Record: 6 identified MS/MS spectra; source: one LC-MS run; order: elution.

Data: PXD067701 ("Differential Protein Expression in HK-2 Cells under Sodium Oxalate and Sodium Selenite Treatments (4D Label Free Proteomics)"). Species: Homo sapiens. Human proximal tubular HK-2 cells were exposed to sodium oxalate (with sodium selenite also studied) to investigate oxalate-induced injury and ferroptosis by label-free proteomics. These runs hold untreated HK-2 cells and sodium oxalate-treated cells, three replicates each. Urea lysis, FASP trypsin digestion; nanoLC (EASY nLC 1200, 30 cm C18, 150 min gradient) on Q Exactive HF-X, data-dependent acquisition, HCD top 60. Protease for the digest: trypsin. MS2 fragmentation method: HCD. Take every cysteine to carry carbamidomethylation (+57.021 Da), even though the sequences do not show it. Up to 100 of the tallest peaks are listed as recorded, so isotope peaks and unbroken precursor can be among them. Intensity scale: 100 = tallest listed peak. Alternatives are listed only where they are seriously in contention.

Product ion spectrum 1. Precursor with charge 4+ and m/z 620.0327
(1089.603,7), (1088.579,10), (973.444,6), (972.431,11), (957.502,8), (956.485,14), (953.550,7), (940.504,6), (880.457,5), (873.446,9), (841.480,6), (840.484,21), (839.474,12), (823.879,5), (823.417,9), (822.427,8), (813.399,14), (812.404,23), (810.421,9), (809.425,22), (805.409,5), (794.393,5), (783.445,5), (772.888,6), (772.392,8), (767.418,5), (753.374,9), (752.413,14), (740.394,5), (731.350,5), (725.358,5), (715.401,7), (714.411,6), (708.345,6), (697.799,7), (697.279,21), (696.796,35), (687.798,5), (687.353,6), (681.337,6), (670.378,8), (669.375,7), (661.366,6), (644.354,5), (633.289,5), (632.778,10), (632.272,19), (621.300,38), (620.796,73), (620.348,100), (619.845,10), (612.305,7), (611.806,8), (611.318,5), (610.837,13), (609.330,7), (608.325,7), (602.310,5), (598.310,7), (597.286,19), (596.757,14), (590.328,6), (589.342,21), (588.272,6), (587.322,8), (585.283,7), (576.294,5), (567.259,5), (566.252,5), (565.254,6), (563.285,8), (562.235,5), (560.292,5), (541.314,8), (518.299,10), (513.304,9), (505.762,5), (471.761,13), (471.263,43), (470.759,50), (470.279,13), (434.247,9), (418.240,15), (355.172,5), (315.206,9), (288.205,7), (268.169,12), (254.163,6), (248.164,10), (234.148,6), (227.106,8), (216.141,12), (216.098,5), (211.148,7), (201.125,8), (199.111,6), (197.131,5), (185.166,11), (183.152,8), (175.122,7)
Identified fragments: y2 at 248.164, y3 at 434.247, y5 at 725.358, y6 at 812.404, y7 at 972.431, b6 at 565.254, b11^2 at 596.757, b12^2 at 632.272, b13^2 at 696.796, y5-NH3 at 708.345, y6-H2O at 794.393, b13-H2O^2 at 687.798, b6 13C at 566.252, b12^2 13C at 632.778
Putative IDs:
#1 DGSPAHPHFMDAELCSQYWTK (confidence 90%)
Calculated mass: 2476.0576 Da; Matched intensity: 14%

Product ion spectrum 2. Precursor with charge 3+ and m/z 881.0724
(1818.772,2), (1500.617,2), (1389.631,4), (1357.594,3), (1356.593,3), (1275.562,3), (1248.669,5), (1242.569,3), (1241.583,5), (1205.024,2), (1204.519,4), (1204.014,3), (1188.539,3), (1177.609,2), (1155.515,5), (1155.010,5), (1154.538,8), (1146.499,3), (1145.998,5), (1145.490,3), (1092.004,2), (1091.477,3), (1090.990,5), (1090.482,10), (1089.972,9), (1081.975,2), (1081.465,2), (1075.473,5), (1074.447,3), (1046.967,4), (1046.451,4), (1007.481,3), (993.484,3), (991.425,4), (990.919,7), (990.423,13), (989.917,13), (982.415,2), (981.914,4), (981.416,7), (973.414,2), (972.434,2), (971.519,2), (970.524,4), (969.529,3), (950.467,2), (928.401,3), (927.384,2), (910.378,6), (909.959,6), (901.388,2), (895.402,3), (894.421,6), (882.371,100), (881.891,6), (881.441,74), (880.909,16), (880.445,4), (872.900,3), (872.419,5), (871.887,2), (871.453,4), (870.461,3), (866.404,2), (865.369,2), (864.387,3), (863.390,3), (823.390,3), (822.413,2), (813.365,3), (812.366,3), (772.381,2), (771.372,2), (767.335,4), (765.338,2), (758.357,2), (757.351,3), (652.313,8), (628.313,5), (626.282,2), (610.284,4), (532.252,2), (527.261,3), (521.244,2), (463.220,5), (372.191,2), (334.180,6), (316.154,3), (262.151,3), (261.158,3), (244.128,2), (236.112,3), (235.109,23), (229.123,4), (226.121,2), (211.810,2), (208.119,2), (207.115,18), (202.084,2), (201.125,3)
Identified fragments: y2 at 261.158, y4 at 527.261, y5 at 628.313, y6 at 757.351, y7 at 894.421, y8 at 1007.481, y9 at 1154.538, y10 at 1241.583, y11 at 1356.593, y14^2 at 866.404, y15 at 1818.772, y16^2 at 989.917, y17^2 at 1046.451, y18^2 at 1089.972, y20^2 at 1204.014, b2 at 235.109, b3 at 334.180, b4 at 463.220, b8 at 910.378, y2-NH3 at 244.128, y3-H2O at 372.191, y5-H2O at 610.284, y15-NH3^2 at 901.388, y16-NH3^2 at 981.416, y18-NH3^2 at 1081.465, y19-H2O^2 at 1145.490, a2 at 207.115, a2 13C at 208.119, b2 13C at 236.112, y6 13C at 758.357, y16-NH3^2 13C at 981.914, y16-NH3^2 13C2 at 982.415, y16^2 13C at 990.423, y16^2 13C2 at 990.919, y16^2 13C3 at 991.425, y18-NH3^2 13C at 1081.975, y18^2 13C at 1090.482, y18^2 13C2 at 1090.990, y19-H2O^2 13C at 1145.998, y19-H2O^2 13C2 at 1146.499, y20^2 13C at 1204.519, y20^2 13C2 at 1205.024, y11 13C at 1357.594
Putative IDs:
#1 AYVESICSNNFDSFLHETHENK (confidence 99%)
Calculated mass: 2640.1551 Da; Matched intensity: 38%

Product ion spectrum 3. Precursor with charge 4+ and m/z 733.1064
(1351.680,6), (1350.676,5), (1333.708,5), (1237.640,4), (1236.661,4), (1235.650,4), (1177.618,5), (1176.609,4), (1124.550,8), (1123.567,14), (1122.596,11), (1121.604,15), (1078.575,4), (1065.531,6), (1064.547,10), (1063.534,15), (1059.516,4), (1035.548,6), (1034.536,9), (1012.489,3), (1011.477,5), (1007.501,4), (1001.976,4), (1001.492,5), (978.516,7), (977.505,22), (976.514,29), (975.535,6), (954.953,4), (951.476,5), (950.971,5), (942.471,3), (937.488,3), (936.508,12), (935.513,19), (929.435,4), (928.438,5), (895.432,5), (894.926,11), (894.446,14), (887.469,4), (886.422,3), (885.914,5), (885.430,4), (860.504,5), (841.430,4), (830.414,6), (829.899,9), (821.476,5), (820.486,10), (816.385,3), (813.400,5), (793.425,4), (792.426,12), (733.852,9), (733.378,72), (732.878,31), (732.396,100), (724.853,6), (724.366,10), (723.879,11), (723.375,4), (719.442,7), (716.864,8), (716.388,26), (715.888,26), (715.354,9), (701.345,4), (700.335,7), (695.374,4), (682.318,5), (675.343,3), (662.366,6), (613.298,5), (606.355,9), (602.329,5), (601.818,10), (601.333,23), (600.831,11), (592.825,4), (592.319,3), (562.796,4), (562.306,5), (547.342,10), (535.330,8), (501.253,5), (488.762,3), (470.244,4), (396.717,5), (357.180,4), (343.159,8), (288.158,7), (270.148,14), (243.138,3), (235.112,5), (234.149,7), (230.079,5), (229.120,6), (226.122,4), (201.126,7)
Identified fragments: y4 at 547.342, y5 at 662.366, y8 at 977.505, y9 at 1034.536, y14^2 at 829.899, y16^2 at 950.971, y17^2 at 1001.492, b6 at 613.298, b7 at 700.335, b8 at 813.400, b9 at 928.438, y15-H2O^2 at 885.430, y15-NH3^2 at 885.914, b7-H2O at 682.318, b10-H2O at 1011.477, b11-H2O at 1124.550, y15-NH3^2 13C at 886.422, b9 13C at 929.435, y16^2 13C at 951.476, y8 13C at 978.516, b10-H2O 13C at 1012.489, y9 13C at 1035.548
Putative IDs:
#1 SPDLEASLDTLENNCHVGSDIDFRPK (confidence 90%)
Calculated mass: 2928.3560 Da; Matched intensity: 15%

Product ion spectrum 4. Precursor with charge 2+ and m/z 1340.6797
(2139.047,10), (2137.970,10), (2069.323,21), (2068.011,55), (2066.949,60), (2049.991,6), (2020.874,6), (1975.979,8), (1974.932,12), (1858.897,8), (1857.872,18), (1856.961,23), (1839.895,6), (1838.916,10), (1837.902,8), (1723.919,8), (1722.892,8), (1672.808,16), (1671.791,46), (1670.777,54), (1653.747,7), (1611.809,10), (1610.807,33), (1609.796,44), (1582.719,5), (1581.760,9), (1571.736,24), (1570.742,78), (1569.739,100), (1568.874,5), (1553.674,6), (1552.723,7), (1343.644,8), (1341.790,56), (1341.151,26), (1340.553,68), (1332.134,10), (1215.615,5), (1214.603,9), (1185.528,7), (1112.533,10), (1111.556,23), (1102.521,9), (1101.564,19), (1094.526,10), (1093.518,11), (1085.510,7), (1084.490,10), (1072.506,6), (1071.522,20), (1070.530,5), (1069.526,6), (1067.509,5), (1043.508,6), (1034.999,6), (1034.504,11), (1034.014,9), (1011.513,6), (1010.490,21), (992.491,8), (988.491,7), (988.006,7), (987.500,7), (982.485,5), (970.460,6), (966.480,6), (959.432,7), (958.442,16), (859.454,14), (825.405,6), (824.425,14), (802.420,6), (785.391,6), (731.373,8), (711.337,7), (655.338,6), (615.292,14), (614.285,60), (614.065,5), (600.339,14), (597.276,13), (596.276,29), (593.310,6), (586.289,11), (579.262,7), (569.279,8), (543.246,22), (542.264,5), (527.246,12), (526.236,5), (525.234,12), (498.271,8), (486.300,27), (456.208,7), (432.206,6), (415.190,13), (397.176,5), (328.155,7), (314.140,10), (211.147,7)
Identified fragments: y4 at 486.300, y5 at 600.339, y6 at 731.373, y7 at 802.420, y8 at 859.454, y9 at 987.500, y10 at 1101.564, y11 at 1214.603, y12 at 1343.644, y14 at 1569.739, y14^2 at 785.391, y15 at 1670.777, y18^2 at 1034.014, y19^2 at 1069.526, b3 at 314.140, b4 at 415.190, b5 at 543.246, b6 at 614.285, b7 at 711.337, b8 at 824.425, b9 at 1010.490, b10 at 1111.556, y9-NH3 at 970.460, y10-NH3 at 1084.490, y14-NH3 at 1552.723, y15-NH3 at 1653.747, y16-NH3 at 1839.895, y18-NH3 at 2049.991, b4-H2O at 397.176, b5-H2O at 525.234, b6-H2O at 596.276, b9-H2O at 992.491, b10-H2O at 1093.518, a6 at 586.289, prec-NH3^2 at 1332.134, int PL at 211.147, int PET at 328.155, b5-H2O 13C at 526.236, b6-H2O 13C at 597.276, b6 13C at 615.292, b10-H2O 13C at 1094.526, y11 13C at 1215.615, y14 13C at 1570.742, y14 13C2 at 1571.736, y15 13C at 1671.791, y15 13C2 at 1672.808
Putative IDs:
#1 SPETQAPLWTPEEINQGAMNPLEK (confidence 90%)
Calculated mass: 2679.2850 Da; Matched intensity: 52%

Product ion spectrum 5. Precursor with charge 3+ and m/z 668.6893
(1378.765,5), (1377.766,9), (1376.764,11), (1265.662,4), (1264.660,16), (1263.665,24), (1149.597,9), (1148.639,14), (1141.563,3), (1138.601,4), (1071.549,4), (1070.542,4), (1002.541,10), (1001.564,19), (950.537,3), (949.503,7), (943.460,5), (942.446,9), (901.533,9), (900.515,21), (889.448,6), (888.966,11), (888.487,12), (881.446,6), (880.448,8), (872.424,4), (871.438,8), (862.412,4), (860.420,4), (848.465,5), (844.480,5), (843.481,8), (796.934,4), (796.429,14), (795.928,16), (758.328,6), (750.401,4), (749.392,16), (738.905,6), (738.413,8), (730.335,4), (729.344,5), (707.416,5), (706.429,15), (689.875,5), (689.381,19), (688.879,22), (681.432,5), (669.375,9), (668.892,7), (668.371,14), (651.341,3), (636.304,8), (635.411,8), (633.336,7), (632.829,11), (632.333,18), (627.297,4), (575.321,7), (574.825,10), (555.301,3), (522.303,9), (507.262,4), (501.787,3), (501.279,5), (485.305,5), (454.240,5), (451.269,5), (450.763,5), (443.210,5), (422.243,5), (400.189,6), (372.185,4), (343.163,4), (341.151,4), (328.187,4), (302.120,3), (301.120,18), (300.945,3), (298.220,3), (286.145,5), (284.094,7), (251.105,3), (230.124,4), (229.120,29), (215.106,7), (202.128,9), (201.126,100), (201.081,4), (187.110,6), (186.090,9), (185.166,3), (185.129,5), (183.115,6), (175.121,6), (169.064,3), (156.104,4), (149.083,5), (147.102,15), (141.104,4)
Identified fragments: y4 at 507.262, y5 at 636.304, y6 at 749.392, y7 at 848.465, y8 at 949.503, y13^2 at 738.905, b5 at 627.297, b6 at 758.328, b8 at 942.446, a6 at 730.335, y6 13C at 750.401
Putative IDs:
#1 NFHEVMLALTVLETCVK (confidence 90%)
Calculated mass: 2003.0220 Da; Matched intensity: 8%

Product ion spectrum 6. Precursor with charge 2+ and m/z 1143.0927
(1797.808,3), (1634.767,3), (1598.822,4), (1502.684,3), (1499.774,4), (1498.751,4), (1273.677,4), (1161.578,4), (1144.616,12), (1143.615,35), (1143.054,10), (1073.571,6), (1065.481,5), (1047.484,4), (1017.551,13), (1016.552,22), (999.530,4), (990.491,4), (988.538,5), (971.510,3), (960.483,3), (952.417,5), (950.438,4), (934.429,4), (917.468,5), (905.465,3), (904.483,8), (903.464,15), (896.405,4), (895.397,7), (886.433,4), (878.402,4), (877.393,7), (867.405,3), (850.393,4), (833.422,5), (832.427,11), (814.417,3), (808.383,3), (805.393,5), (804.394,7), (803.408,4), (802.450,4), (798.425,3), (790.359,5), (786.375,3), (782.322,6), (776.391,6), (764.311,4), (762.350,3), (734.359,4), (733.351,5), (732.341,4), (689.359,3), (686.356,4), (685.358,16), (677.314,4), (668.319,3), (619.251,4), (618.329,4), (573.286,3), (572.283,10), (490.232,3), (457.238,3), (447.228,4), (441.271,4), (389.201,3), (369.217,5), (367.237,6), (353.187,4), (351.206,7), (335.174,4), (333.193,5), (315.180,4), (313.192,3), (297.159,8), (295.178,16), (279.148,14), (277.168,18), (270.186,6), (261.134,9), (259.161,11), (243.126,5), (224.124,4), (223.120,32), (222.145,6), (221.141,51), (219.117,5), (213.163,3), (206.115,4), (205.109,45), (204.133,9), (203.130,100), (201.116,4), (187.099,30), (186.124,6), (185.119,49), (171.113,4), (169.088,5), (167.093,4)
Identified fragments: b4 at 457.238, b6 at 685.358, b7 at 832.427, b8 at 903.464, b9 at 1016.552, b10 at 1073.571, b12 at 1273.677, b15 at 1634.767, b6-NH3 at 668.319, b7-H2O at 814.417, b8-NH3 at 886.433, b9-NH3 at 999.530, b11-NH3^2 at 572.283, b6 13C at 686.356, b9 13C at 1017.551
Putative IDs:
#1 VDKNDIFAIGSLMDDYLGLVS (confidence 90%)
Calculated mass: 2284.1297 Da; Matched intensity: 14%